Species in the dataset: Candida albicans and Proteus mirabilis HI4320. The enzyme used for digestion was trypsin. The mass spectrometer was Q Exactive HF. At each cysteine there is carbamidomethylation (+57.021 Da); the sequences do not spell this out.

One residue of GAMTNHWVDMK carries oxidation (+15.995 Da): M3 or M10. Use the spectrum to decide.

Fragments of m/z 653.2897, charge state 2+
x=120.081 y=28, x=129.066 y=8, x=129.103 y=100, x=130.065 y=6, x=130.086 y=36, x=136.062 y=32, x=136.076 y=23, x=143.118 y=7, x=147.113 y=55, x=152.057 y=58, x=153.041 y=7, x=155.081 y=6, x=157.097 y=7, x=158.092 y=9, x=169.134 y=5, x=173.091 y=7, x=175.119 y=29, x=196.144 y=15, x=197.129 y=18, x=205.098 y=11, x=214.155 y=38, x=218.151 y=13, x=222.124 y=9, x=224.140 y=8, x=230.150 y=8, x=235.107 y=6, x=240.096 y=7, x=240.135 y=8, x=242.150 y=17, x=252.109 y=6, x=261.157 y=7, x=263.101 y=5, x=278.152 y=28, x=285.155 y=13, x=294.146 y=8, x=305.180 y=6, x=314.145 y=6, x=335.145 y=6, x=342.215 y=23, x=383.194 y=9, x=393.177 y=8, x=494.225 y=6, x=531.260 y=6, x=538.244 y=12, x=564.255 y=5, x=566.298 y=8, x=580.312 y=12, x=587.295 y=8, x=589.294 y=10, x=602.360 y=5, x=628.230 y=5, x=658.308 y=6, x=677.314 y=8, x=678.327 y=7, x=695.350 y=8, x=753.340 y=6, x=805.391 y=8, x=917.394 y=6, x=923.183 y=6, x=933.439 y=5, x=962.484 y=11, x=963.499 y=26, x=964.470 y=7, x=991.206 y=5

The site is M3, that is, GAM[+15.9949]TNHWVDMK. The ions y2 at 278.152, y3 at 393.177 and y5 at 678.327 fit M3 and not M10.

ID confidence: 98%
Annotation:
b2: 129.066
y1-H2O: 129.103
y1-NH3: 130.086
y1: 147.113
y2: 278.152
y3: 393.177
b6-CH4SO: 564.255
y5: 678.327